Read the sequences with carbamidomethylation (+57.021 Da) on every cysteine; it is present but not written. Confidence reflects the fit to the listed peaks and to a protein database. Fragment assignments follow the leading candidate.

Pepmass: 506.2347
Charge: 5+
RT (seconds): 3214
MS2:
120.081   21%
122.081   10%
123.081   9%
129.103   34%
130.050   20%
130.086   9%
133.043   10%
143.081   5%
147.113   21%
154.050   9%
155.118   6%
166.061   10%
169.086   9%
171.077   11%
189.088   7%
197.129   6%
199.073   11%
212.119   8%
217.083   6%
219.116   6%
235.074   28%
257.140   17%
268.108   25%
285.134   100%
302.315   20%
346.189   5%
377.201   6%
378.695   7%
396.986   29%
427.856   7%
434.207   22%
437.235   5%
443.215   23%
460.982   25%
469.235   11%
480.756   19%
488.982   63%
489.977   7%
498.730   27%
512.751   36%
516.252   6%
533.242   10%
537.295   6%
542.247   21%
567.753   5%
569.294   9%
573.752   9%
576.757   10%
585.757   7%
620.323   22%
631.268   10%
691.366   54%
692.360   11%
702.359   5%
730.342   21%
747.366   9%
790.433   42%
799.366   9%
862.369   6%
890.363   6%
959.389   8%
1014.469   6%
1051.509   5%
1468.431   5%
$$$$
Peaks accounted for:
147.113	y_1 +K
377.201	y_3 +TE
620.323	y_5 +DK
691.366	y_6 +A
346.189	y_6++
790.433	y_7 +V
469.235	y_8++ +M[Oxidation]
512.751	y_9++ +S
569.294	y_10++ +L
285.134	b_2 +FH
378.695	b_6++
443.215	b_7++ +E
1014.469	b_8 +E
631.268	b_10++ +CS
129.103	y_1-H2O
130.086	y_1-NH3
437.235	y_8-CH4SO++
480.756	y_9-CH4SO++
537.295	y_10-CH4SO++
434.207	b_7-H2O++
498.730	b_8-H2O++
257.140	a_2
189.088	internal SE-CO
199.073	internal SE-H2O
217.083	internal SE
235.074	internal SM[Oxidation]
120.081	F immonium
133.043	C(cam) immonium
Best candidate: FHTVRDEECSELSM[Oxidation]VADKTEK [secure, 99%]
Modified residues: oxidation on M14; Elemental formula: C104H167N29O40S2; Mass error: +0.2 ppm; Intensity explained: 57%; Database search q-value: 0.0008; Measured neutral mass: 2526.137 Da; Residues the ladder does not order: F1-H2, T3-D6, C9-S10, D17-K18, T19-E20

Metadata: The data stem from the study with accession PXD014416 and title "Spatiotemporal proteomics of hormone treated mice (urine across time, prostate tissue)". The sample originates from Mus musculus. Sample conditions: material: urine; treatment: untreated (before hormone pellet); time: 0 weeks. Protein cleavage by trypsin. Peptides were fragmented with HCD and the spectra were recorded on Q Exactive.